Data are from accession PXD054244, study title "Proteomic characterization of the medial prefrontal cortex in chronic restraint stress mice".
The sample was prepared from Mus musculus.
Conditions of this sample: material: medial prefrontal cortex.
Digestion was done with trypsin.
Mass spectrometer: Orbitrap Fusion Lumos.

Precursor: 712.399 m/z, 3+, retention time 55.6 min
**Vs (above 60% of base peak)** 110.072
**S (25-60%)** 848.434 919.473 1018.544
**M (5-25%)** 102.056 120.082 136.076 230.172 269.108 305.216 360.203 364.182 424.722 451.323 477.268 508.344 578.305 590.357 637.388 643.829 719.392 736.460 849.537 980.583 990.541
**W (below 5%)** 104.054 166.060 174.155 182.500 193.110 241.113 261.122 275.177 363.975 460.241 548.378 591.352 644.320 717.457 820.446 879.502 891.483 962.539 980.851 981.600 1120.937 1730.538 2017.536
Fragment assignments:
- y1, 451.323
- y2, 508.344
- y3, 637.388
- y4, 736.460
- y5, 849.537
- y6, 980.583
- b2, 477.268
- b3, 590.357
- b4, 719.392
- b5, 848.434
- b6, 919.473
- b7, 1018.544
- b8^2+, 578.305
- b9^2+, 643.829
- a5, 820.446
- a6, 891.483
- HM-CO internal, 241.113
- HM internal, 269.108
- imm(E), 102.056
- imm(M), 104.054
- imm(H), 110.072
- tag ion, 305.216
Proposed peptides: {"[TMTpro]-GDLEEAVHMLVEGK[TMTpro]": 0.99}
Calculated mass: 2134.1589 Da; Explained intensity: 78%; Residues whose order the peaks leave open: G1-D2